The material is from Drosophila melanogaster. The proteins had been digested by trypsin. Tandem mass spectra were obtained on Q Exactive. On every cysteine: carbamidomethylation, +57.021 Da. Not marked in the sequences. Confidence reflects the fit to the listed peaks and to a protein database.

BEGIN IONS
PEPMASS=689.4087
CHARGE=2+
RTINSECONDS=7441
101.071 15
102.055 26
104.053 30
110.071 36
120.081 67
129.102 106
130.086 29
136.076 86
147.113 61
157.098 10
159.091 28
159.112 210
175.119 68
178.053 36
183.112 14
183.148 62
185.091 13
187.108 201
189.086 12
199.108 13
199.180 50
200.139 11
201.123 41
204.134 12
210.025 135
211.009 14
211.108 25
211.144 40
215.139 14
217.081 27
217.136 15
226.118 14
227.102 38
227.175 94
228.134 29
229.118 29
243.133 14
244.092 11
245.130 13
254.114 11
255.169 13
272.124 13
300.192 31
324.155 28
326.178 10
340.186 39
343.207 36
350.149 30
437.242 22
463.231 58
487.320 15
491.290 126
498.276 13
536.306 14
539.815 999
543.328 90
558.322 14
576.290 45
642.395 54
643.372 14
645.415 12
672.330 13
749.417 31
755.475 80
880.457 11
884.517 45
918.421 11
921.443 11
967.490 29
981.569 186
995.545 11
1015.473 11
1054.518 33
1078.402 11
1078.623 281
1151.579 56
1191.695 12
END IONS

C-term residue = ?
Arginine, symbol R.

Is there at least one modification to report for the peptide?
None.

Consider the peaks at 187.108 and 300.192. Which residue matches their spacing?
Difference 113.084, in line with leucine or isoleucine (L/I) (residue mass 113.084).

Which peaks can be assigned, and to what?
175.119 = y1, 343.207 = y3, 543.328 = y5, 642.395 = y6, 755.475 = y7, 884.517 = y8, 981.569 = y9, 491.290 = y9 2+, 1078.623 = y10, 539.815 = y10 2+, 1191.695 = y11, 187.108 = b2, 300.192 = b3, 326.178 = y3-NH3, 159.112 = a2, 183.112 = internal SL-H2O, 183.148 = internal LP-CO, 199.108 = internal PE-CO, 201.123 = internal SL, 211.144 = internal LP, 215.139 = internal EL-CO, 227.102 = internal PE, 243.133 = internal EL, 324.155 = internal PPE, 340.186 = internal PEL, 536.306 = internal PPELV, 102.055 = imm(E)

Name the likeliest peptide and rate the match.
SVLPPELVSLPAR [high, 99%]